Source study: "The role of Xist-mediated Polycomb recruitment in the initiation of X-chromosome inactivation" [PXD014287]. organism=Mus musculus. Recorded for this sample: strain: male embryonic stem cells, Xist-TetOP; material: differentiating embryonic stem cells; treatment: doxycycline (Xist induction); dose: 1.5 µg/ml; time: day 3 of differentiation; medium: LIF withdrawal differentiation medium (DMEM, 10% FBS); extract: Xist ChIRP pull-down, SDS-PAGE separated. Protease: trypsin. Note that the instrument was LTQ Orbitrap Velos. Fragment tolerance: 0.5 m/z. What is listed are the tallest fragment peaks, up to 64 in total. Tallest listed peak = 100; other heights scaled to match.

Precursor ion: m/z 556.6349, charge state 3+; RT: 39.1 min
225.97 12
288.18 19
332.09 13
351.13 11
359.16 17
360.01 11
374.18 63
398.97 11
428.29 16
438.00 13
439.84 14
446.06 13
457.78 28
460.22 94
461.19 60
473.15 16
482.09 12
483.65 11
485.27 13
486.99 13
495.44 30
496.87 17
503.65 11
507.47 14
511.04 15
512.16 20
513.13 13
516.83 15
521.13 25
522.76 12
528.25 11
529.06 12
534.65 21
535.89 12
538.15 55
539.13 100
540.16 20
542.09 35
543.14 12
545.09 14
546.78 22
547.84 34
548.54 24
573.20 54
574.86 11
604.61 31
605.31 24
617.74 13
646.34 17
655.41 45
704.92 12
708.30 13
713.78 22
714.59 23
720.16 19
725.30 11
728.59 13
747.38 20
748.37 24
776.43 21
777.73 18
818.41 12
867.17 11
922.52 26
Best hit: LQISHEAAAC(pam)ITALR
Reliability: 99%
Mods: propionamide on C10 | Precursor mass error: +0.2 ppm | Protein match: ATP-dependent RNA helicase A (Dhx9, E9QNN1) | Protein positions: 1093-1107 | Taxon: Mus musculus | Precursor neutral mass: 1666.883 Da | Residues whose order the peaks leave open: L1-Q2, I3-E6, L14-R15
Annotation:
mz,ion
288.18,y2
359.16,y3
374.18,y6^2
460.22,y4
548.54,b10^2
573.20,y5
604.61,b11^2
655.41,b12^2
708.30,b6
713.78,y13^2
747.38,y6 or b14^2
818.41,y7